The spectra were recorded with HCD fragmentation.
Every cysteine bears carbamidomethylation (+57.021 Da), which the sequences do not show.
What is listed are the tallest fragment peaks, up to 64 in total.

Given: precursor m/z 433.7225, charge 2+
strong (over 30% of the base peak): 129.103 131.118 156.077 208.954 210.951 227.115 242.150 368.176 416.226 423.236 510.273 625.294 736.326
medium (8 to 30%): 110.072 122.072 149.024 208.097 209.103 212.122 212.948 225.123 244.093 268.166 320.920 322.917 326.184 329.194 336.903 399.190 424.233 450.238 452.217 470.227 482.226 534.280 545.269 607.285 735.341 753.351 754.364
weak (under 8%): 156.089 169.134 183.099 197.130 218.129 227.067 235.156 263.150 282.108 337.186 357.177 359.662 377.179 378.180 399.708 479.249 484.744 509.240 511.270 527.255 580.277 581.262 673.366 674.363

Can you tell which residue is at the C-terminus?
H, that is, histidine.

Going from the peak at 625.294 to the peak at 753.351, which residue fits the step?
Difference 128.057, in line with glutamine (Q) (residue mass 128.059).

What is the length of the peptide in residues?
8 residues.

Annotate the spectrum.
y1	156.077
y2	227.115
y3	326.184
y4	423.236
y4++	212.122
y5	510.273
y6	625.294
y7	753.351
y7++	377.179
b2	242.150
b3	357.177
y2-H2O	209.103
y6-H2O	607.285
y7-H2O	735.341
y7-NH3	736.326
y7-H2O++	368.176
b2-NH3	225.123
int PV-CO	169.134
int PV	197.130
int QD	244.093
int PVA	268.166
int DSPV	399.190
immonium H	110.072

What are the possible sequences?
IQDSPVAH - near certain, 99%

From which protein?
Protocadherin-12 (PCDH12, Q9NPG4), residues 499 to 506.

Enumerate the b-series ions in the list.
b2 and b3.

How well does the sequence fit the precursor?
Since the calculated m/z is 433.7220, the error works out to +1.2 ppm.

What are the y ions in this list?
y1, y2, y3, y4, y5, y6 and y7.